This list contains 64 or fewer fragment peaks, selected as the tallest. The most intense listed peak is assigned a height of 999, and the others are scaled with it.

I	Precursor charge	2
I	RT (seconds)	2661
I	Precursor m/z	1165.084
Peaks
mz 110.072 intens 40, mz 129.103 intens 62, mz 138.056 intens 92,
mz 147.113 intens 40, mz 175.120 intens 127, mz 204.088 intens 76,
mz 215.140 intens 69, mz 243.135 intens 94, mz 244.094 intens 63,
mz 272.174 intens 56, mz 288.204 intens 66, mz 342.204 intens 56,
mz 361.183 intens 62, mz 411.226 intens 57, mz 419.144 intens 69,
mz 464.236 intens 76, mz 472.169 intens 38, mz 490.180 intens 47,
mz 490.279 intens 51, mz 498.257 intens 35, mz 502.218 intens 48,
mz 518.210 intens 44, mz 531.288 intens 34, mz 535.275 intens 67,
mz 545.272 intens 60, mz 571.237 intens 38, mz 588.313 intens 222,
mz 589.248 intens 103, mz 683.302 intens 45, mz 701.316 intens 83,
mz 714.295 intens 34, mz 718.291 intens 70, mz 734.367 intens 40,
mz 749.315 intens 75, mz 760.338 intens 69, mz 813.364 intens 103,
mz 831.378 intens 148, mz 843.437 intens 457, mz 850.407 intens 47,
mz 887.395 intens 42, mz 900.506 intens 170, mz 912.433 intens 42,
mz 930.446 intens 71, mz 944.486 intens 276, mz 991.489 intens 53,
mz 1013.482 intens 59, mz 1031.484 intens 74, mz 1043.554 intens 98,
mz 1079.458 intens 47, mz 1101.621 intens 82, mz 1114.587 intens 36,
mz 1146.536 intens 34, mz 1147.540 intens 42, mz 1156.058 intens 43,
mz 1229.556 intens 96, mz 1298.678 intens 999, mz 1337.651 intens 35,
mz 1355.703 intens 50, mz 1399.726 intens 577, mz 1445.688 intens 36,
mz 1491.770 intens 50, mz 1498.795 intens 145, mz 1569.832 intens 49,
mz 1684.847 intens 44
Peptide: EIVSSEDAVTPSAVTPSAPSASAR
Estimated probability: 0.99
Modified residues: none; Monoisotopic mass: 2328.1445 Da; Explained intensity: 62%; Bond coverage: 13 of 23; From protein: E3 ubiquitin-protein ligase HERC2 (HERC2, O95714); Location: 3471-3494; Order not shown by the fragments: E1-I2, S4-E6, P11-S12, P16-A18, P19-A23
Assigned peaks:
  175.120 y1
  215.140 a2
  243.135 b2
  342.204 b3
  411.226 b4-H2O
  419.144 internal SSED
  498.257 b5-H2O
  588.313 y6
  760.338 b7
  813.364 b8-H2O
  831.378 b8
  843.437 y9
  912.433 b9-H2O
  930.446 b9
  944.486 y10
  1013.482 b10-H2O
  1043.554 y11
  1114.587 y12
  1298.678 y14
  1399.726 y15
  1498.795 y16
  1569.832 y17
  1684.847 y18

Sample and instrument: In terms of species, the sample is from Homo sapiens. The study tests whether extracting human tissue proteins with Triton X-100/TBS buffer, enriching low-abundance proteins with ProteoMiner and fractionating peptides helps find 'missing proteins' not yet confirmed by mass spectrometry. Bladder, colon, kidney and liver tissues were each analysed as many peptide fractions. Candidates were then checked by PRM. Sample conditions: material: kidney tissue; method: LC-MS/MS, Q Exactive HF. Digestion was done with trypsin. Fragmentation was done with HCD.